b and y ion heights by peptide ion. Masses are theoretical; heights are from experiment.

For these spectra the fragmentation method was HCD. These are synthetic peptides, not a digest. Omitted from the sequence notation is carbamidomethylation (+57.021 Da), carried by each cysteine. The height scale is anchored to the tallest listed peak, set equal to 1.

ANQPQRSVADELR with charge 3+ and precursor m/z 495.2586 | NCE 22
[186.087,0.090] "b2";
[288.203,0.030] "y2";
[302.158,0.020] "y5²⁺";
[314.146,0.100] "b3";
[348.183,0.020] "b6²⁺";
[391.699,0.030] "b7²⁺";
[417.246,0.020] "y3";
[441.233,0.050] "b8²⁺";
[473.259,0.040] "y8²⁺";
[476.752,0.010] "b9²⁺";
[532.273,0.060] "y4";
[537.289,0.020] "y9²⁺";
[585.815,1.000] "y10²⁺";
[603.310,0.290] "y5";
[649.844,0.270] "y11²⁺";
[702.378,0.010] "y6";
[706.866,0.030] "y12²⁺";
[782.390,0.010] "b7";
[789.410,0.010] "y7"

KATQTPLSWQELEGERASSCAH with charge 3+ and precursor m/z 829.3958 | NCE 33
[156.077,1.000] "y1";
[200.139,0.120] "b2";
[227.114,0.160] "y2";
[301.187,0.080] "b3";
[387.145,0.040] "y3";
[394.677,0.020] "y7²⁺";
[429.246,0.030] "b4";
[474.177,0.040] "y4";
[487.709,0.050] "y9²⁺";
[530.293,0.070] "b5";
[552.230,0.010] "y10²⁺";
[561.209,0.030] "y5";
[608.772,0.040] "y11²⁺";
[632.246,0.030] "y6";
[673.294,0.020] "y12²⁺";
[737.323,0.030] "y13²⁺";
[740.430,0.030] "b7";
[788.347,0.030] "y7";
[827.462,0.040] "b8";
[830.363,0.070] "y14²⁺";
[873.879,0.080] "y15²⁺";
[930.421,0.020] "y16²⁺";
[974.411,0.080] "y9";
[978.947,0.170] "y17²⁺";
[1013.541,0.020] "b9";
[1029.471,0.040] "y18²⁺";
[1103.453,0.060] "y10";
[1130.537,0.010] "b20²⁺";
[1144.024,0.030] "y20²⁺";
[1166.055,0.020] "b21²⁺";
[1216.537,0.030] "y11"

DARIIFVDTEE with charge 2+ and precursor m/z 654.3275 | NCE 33
[148.060,0.580] "y1";
[187.071,0.020] "b2";
[277.103,0.190] "y2";
[343.172,0.130] "b3";
[358.708,0.070] "b6²⁺";
[378.151,0.120] "y3";
[408.242,0.040] "b7²⁺";
[456.257,0.160] "b4";
[465.756,0.020] "b8²⁺";
[493.178,0.050] "y4";
[516.280,0.080] "b9²⁺";
[569.341,0.640] "b5";
[592.246,0.030] "y5";
[716.409,0.900] "b6";
[815.477,0.800] "b7";
[930.504,1.000] "b8";
[1031.552,0.300] "b9";
[1160.595,0.240] "b10"

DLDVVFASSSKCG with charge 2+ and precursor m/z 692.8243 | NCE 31
[229.118,0.290] "b2";
[236.070,0.190] "y2";
[344.145,1.000] "b3";
[364.165,0.140] "y3";
[443.214,0.530] "b4";
[451.197,0.100] "y4";
[538.229,0.120] "y5";
[542.282,0.150] "b5";
[625.261,0.230] "y6";
[689.350,0.040] "b6";
[696.298,0.220] "y7";
[843.367,0.560] "y8";
[942.435,0.330] "y9";
[1041.503,0.070] "y10";
[1156.530,0.070] "y11"

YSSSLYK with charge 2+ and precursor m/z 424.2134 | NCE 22
[147.113,0.060] "y1";
[251.103,0.320] "b2";
[310.176,0.090] "y2";
[423.260,0.030] "y3";
[510.292,0.070] "y4";
[538.251,0.020] "b5";
[597.324,0.860] "y5";
[684.356,1.000] "y6"

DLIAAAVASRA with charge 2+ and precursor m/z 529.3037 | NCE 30
[229.118,0.380] "b2";
[246.156,0.040] "y2";
[323.188,0.020] "y7²⁺";
[333.188,0.130] "y3";
[342.202,0.330] "b3";
[404.225,0.400] "y4";
[413.239,0.120] "b4";
[415.248,0.020] "y9²⁺";
[484.277,0.080] "b5";
[503.294,0.540] "y5";
[555.314,0.080] "b6";
[574.331,0.790] "y6";
[645.368,1.000] "y7";
[654.382,0.020] "b7";
[716.405,0.980] "y8";
[829.489,0.240] "y9"

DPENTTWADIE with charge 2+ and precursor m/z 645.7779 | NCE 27
[148.060,0.790] "y1";
[261.145,0.350] "y2";
[342.130,0.050] "b3";
[376.171,0.050] "y3";
[456.173,0.050] "b4";
[557.220,0.250] "b5";
[658.268,0.170] "b6";
[844.347,0.290] "b7";
[915.384,0.180] "b8";
[1030.411,1.000] "b9";
[1143.495,0.070] "b10"